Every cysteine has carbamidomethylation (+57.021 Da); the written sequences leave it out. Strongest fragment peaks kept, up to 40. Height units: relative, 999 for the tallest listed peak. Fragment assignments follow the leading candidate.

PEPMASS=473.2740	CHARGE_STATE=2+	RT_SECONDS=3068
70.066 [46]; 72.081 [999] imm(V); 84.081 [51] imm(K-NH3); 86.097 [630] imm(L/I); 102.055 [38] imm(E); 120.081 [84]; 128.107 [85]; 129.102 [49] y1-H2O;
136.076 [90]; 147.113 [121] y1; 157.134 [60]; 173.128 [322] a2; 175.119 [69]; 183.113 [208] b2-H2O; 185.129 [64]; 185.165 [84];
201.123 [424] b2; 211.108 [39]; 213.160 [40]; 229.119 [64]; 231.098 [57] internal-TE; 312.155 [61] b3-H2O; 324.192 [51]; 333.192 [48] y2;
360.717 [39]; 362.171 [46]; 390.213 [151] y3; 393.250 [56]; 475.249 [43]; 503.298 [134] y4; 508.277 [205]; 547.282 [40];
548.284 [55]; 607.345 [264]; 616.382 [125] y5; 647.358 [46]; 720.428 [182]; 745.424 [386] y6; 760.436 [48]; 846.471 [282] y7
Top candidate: VTEILGWK (very strong)
Precursor mass error: +0.3 ppm
Backbone bonds with an ion: 7 of 7
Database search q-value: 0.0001
Protein: Inorganic pyrophosphatase (ppa, P80507)
Position in protein: 145-152
Taxon: Synechocystis sp.
Observed mass: 944.533 Da

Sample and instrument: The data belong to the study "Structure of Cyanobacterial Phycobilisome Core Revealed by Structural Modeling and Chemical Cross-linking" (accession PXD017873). Species sampled: Synechocystis sp. PCC 6803 substr. GT-S. Recorded for this sample: treatment: BS3 chemical cross-linking. The protein sample was treated with trypsin for digestion. The mass spectrometer used for acquisition was Q Exactive HF.